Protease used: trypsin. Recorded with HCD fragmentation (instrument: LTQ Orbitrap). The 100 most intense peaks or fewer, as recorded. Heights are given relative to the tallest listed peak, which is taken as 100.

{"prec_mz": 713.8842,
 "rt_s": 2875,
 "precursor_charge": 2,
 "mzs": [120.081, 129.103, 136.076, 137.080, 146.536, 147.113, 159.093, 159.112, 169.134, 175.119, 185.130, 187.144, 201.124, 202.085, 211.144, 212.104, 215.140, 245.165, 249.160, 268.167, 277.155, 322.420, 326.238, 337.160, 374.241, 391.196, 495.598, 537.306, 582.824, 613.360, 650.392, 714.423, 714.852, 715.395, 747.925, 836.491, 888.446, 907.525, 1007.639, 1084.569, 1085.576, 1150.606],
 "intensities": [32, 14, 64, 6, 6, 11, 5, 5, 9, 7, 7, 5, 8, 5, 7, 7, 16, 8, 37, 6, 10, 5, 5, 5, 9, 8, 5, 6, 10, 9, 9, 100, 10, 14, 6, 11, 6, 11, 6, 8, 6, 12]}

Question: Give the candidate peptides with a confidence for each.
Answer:
1. YLNEASVLYNLK (0.99)

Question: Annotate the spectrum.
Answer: 147.113 y1, 374.241 y3, 537.306 y4, 650.392 y5, 836.491 y7, 907.525 y8, 1150.606 y10, 277.155 b2, 391.196 b3, 129.103 y1-H2O, 249.160 a2, 136.076 immonium Y, 137.080 immonium Y M+1

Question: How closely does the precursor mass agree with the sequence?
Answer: By calculation the m/z is 713.8825, which means an error of +2.4 ppm.